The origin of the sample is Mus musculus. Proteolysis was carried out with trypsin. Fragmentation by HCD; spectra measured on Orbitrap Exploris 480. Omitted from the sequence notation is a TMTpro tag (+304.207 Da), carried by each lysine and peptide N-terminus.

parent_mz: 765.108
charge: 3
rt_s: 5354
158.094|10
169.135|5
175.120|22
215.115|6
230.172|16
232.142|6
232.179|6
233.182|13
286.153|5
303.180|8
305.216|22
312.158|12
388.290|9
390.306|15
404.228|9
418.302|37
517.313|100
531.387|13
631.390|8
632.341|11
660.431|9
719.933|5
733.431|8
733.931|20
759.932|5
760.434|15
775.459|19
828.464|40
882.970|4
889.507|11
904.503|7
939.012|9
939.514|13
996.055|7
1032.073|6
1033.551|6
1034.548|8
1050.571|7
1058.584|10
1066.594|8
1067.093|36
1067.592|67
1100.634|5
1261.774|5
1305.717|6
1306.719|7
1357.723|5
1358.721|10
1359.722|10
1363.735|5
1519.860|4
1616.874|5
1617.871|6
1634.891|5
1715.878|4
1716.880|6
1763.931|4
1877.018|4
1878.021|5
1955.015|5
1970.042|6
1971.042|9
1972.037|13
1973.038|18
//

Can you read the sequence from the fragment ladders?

Since the precursor at m/z 765.108 has charge 3+, its neutral mass is 2292.302 Da.

y-ion ladder, read starting at the C-terminus, from H2O plus a proton (19.018):
y1 175.120: +156.102 = R
y2 232.142: +57.022 = G
y3 303.180: +71.038 = A
y4 404.228: +101.048 = T
y5 517.313: +113.085 = L/I
y6 632.341: +115.028 = D
y8 828.464: +196.123 = a gap that fits P + V (order open)
MH+ - last y ion: 1464.85 = an unread stretch

Stepping through the b ions from the N-terminus, beginning from a proton (1.007):
b1 418.302: +417.295 = L/I with the terminal +304.21
b2 531.387: +113.085 = L/I
b3 660.431: +129.044 = E
b4 775.459: +115.028 = D
b5 904.503: +129.044 = E
b6 1033.551: +129.048 = E

Joining the ladders at b 1033.551 and y 828.464: 432.30 = K(+304.21)

Result: LLEDEEK<gap 196.123>DLTAGR, incomplete where a mass is shown. Leu and Ile weigh the same, so both are written L.

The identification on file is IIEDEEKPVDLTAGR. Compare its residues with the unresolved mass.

PV weighs 196.121, for the gap of 196.123.
Peptide mass: 2292.282 Da (calculated).

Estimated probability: 99%
Assignments:
mz,ion
158.094,y1-NH3
175.120,y1
215.115,y2-NH3
232.142,y2
286.153,y3-NH3
303.180,y3
305.216,intact tag
312.158,internal PVD
390.306,a1
404.228,y4
418.302,b1
517.313,y5
531.387,b2
632.341,y6
660.431,b3
733.431,b7(2+)
759.932,y11(2+)
775.459,b4
828.464,y8
904.503,b5
1033.551,b6